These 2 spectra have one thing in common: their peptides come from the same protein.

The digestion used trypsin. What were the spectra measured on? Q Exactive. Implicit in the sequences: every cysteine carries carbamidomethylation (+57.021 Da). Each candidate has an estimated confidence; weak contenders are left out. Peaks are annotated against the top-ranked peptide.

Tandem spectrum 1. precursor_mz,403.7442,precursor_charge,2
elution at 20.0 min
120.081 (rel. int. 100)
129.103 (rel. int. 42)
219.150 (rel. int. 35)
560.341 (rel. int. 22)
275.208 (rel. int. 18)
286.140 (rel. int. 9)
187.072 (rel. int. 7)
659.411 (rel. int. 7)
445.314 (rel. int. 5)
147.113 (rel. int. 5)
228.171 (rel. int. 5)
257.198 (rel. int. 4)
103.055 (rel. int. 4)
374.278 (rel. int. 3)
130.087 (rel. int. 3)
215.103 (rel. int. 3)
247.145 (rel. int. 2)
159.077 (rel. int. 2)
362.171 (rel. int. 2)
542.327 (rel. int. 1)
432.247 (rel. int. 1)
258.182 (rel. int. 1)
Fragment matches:
- 147.113: y1
- 275.208: y2
- 374.278: y3
- 445.314: y4
- 560.341: y5
- 659.411: y6
- 247.145: b2
- 362.171: b3
- 129.103: y1-H2O
- 130.087: y1-NH3
- 257.198: y2-H2O
- 258.182: y2-NH3
- 542.327: y5-H2O
- 219.150: a2
- 159.077: int(DA-CO)
- 187.072: int(DA)
- 215.103: int(VD)
- 228.171: int(VK)
- 286.140: int(VDA)
- 120.081: immonium F
Candidate: FVDAVKK (0.99)

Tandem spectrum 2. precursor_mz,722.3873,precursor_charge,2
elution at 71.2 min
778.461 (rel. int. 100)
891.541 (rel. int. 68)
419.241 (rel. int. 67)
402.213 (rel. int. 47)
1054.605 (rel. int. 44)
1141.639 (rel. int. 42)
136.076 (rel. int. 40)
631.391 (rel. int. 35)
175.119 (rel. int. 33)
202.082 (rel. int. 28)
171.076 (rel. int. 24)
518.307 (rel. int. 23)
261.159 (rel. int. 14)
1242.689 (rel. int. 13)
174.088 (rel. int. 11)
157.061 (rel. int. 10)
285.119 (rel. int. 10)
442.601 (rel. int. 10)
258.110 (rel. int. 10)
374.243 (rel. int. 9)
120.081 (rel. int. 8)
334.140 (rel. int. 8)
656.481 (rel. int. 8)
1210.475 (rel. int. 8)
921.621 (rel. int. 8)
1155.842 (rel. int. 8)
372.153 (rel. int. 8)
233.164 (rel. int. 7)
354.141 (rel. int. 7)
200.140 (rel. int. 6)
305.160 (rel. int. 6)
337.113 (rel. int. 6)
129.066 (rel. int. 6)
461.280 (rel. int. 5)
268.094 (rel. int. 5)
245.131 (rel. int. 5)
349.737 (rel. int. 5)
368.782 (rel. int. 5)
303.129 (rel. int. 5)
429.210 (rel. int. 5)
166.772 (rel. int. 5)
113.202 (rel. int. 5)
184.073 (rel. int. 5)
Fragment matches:
- 175.119: y1
- 419.241: y3
- 518.307: y4
- 631.391: y5
- 778.461: y6
- 891.541: y7
- 1054.605: y8
- 1141.639: y9
- 1242.689: y10
- 202.082: b2
- 303.129: b3
- 305.160: y2-NH3
- 402.213: y3-NH3
- 184.073: b2-H2O
- 285.119: b3-H2O
- 372.153: b4-H2O
- 174.088: a2
- 233.164: int(IF-CO)
- 261.159: int(IF)
- 374.243: int(IFL)
- 120.081: immonium F
- 136.076: immonium Y
Candidate: NSTSYIFLVPFR (0.99)

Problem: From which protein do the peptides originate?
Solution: Uncharacterized protein (HMPREF9195_01512, A0AA87NTU1, Treponema medium).

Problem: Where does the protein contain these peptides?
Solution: FVDAVKK (227-233), NSTSYIFLVPFR (365-376).

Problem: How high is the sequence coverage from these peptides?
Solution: Coverage = 19/420 residues = 5%.